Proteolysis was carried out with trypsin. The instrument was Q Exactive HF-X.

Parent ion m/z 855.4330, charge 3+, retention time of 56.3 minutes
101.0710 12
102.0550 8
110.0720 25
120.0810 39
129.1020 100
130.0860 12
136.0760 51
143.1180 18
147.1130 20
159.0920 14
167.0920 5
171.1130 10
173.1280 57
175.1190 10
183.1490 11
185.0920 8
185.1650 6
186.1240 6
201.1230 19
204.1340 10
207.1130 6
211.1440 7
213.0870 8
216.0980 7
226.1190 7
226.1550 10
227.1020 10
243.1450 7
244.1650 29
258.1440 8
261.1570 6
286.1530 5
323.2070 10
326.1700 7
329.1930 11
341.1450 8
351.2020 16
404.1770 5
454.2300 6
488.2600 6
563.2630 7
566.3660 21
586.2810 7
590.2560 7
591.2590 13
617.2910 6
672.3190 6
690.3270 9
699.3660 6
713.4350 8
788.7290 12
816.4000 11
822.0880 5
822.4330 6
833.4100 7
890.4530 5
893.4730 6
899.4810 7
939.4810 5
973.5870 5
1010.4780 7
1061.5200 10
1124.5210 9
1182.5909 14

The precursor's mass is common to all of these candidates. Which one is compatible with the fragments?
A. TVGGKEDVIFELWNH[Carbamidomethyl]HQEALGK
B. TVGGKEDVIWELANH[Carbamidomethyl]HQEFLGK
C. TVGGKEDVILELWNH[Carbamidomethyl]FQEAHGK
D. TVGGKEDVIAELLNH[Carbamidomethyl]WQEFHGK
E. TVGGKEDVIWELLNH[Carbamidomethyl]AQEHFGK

E. For the b and y ions, the match counts are 10 for A, 10 for B, 12 for C, 11 for D and 14 for E.

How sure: probable
Fragment ions:
Q immonium 101.07
E immonium 102.06
H immonium 110.07
F immonium 120.08
y1-H2O 129.10
y1-NH3 130.09
y1 147.11
W immonium 159.09
a2 173.13
y2-H2O 186.12
b2 201.12
y2 204.13
GGK internal 243.15
b3 258.14
y3 351.20
y4 488.26
y20+++ 788.73
y7 816.40
y13++ 833.41
b9 899.48
y15++ 939.48
y8 1010.48
y17++ 1061.52
y9 1124.52
y20++ 1182.59